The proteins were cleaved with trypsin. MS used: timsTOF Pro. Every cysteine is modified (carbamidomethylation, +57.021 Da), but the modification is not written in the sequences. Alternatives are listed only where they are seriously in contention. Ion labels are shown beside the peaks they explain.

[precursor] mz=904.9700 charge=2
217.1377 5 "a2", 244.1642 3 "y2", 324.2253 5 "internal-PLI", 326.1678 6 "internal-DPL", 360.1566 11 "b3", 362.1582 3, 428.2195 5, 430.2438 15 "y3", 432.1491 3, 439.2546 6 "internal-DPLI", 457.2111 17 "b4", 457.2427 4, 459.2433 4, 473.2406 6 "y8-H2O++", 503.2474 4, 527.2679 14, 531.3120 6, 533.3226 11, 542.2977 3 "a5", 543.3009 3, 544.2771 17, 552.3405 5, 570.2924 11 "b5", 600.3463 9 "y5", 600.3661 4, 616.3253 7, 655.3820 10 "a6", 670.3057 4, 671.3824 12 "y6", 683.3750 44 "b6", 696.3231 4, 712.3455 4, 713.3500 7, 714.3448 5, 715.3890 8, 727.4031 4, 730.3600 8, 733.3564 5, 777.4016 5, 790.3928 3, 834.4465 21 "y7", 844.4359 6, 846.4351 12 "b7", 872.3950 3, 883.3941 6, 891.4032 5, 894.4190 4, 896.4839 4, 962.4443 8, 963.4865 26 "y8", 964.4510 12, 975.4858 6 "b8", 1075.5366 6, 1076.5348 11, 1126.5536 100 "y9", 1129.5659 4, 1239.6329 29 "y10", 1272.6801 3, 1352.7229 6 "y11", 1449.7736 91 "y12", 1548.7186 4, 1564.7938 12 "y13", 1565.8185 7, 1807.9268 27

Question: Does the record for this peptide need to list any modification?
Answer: No, none to report.

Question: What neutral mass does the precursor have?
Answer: 1807.925 Da. Working: subtract the proton mass 1.00728 from the m/z, then multiply by 2.

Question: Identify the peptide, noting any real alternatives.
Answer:
- LMDPLIYEYAGIWPK | almost certain